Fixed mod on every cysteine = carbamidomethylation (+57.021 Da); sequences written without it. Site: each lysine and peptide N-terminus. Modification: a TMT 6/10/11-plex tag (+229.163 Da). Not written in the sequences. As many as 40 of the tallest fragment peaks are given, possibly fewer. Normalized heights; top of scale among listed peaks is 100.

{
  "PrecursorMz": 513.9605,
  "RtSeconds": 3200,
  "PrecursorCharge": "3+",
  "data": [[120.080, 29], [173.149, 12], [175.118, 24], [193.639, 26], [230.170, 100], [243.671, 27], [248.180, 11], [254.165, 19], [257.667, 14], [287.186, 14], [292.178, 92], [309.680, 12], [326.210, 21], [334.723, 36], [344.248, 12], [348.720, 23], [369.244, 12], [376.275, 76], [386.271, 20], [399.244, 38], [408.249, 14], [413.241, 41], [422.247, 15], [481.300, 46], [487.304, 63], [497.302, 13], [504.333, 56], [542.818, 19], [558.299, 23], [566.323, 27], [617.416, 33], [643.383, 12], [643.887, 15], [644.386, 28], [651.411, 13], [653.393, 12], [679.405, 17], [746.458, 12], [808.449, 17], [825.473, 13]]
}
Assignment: RQS[Phospho]LELQK
Probability correct: 99%
Modified residues: phosphorylation on S3 | Chemical formula: C58[13C]8H117N16[15N]2O21P | Calculated monoisotopic mass: 1538.8587 Da | Precursor mass error: +0.6 ppm | Matched intensity: 58% | Bonds covered: 7 of 7 | Protein match: Tyrosine-protein kinase BAZ1B (BAZ1B, Q9UIG0) | Protein positions: 1340-1347 | Residues the ladder does not order: none
Peak annotations: b1++ (193.639); tag ion (230.170); b2++ (257.667); y5+++ (287.186); b3-H3PO4++ (292.178); b4-H3PO4++ (348.720); y1 (376.275); b1 (386.271); b5-H3PO4++ (413.241); parent-H3PO4+++ (481.300); y2-NH3 (487.304); b2-NH3 (497.302); y2 (504.333); y3 (617.416); y4 (746.458); b5-H3PO4 (825.473)

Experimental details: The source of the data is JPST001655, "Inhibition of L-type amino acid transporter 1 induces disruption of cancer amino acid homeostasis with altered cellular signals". Organism of origin: Homo sapiens. Sample details: material: biliary tract cancer cells; strain: KKU-100; time: 15 min; extract: Fe(III)-IMAC phosphopeptide enrichment. Proteins were cut into peptides with trypsin. Mass spectrometer used: Q Exactive.